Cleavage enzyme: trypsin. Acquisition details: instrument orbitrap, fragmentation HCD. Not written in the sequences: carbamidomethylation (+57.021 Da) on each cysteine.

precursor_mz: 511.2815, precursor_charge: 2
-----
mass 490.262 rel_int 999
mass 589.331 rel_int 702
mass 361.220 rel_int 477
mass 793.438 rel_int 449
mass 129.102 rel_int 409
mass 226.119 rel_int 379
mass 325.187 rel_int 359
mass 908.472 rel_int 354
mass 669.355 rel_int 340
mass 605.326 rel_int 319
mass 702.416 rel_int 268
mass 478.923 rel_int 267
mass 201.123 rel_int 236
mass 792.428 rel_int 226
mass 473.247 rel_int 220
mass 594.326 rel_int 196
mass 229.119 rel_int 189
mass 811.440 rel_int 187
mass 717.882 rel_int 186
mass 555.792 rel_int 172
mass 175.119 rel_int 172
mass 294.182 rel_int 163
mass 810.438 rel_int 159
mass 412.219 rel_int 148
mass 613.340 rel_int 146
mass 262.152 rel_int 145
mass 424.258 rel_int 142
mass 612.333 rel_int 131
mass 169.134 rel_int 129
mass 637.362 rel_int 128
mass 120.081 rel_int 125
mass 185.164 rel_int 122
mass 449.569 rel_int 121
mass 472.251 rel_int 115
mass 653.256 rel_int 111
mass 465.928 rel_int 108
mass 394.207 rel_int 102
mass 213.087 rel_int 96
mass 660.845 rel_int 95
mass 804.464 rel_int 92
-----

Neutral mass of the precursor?
The calculation (m/z − 1.00728) × 2 returns 1020.548 Da.

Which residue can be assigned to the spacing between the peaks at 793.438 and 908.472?
The peaks are 115.034 apart, matching aspartate (D) with residue mass 115.027.

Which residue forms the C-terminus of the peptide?
Lysine (K)

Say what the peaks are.
294.18 is y2 +FK; 637.36 is y5 +ETI; 793.44 is y7 +GV; 908.47 is y8 +D; 229.12 is b2 +ID; 129.10 is y1-18; 201.12 is a2; 120.08 is imm F

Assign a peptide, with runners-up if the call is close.
IDGVETIFK [almost certain]

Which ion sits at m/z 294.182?
The ion observed at m/z 294.182 is y2. It represents the last 2 residues (FK), charge 1+.